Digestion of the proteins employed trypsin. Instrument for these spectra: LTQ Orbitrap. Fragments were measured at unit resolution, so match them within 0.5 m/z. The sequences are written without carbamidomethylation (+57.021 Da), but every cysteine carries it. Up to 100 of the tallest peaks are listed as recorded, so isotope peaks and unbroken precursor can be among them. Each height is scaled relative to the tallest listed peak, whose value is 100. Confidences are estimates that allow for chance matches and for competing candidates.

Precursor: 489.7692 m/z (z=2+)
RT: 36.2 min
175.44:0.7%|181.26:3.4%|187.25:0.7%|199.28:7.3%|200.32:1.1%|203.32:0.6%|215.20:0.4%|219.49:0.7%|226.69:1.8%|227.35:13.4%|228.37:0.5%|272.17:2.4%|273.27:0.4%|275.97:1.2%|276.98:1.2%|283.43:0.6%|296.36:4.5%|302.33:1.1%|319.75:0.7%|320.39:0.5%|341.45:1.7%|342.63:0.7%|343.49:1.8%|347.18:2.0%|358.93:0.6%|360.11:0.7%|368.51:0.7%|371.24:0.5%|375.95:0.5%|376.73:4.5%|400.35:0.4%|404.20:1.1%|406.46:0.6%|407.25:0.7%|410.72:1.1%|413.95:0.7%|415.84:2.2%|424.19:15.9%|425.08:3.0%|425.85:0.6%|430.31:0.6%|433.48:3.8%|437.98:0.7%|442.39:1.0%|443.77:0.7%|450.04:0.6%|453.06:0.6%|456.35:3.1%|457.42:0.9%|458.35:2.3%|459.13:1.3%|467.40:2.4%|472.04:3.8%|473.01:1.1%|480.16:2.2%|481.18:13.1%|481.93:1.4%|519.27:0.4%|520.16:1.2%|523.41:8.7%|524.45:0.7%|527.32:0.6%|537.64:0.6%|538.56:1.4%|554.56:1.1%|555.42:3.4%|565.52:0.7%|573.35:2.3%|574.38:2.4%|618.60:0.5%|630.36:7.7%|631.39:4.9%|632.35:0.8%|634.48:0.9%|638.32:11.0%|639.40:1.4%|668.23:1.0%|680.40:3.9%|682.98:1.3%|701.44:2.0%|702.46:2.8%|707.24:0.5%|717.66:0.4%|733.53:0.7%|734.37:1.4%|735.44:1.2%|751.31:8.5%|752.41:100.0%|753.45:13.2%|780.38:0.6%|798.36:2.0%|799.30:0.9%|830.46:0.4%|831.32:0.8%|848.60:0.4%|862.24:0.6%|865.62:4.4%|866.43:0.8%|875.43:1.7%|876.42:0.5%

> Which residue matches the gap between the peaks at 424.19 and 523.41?
Delta = 99.22; match: valine (V) (residue mass 99.07).

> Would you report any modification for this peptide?
Yes, the following: a heavy SILAC label on R8.

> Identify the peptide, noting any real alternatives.
ILNDVQDR(+6), 0.99

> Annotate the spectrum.
m/z 181.26: y1
m/z 199.28: a2
m/z 227.35: b2
m/z 296.36: y2
m/z 424.19: y3
m/z 425.08: y3 isotope
m/z 433.48: y7++
m/z 456.35: b4
m/z 457.42: b4 isotope
m/z 481.18: parent-H2O++
m/z 523.41: y4
m/z 524.45: y4 isotope
m/z 555.42: b5
m/z 638.32: y5
m/z 639.40: y5 isotope
m/z 752.41: y6
m/z 753.45: y6 isotope
m/z 798.36: b7
m/z 799.30: b7 isotope
m/z 865.62: y7
m/z 866.43: y7 isotope

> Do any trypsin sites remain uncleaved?
No.

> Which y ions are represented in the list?
y1, y2, y3, y4, y5, y6 and y7.

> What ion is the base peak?
You are looking at y6 at m/z 752.41, which corresponds to the last 6 residues (NDVQDR), charge 1+.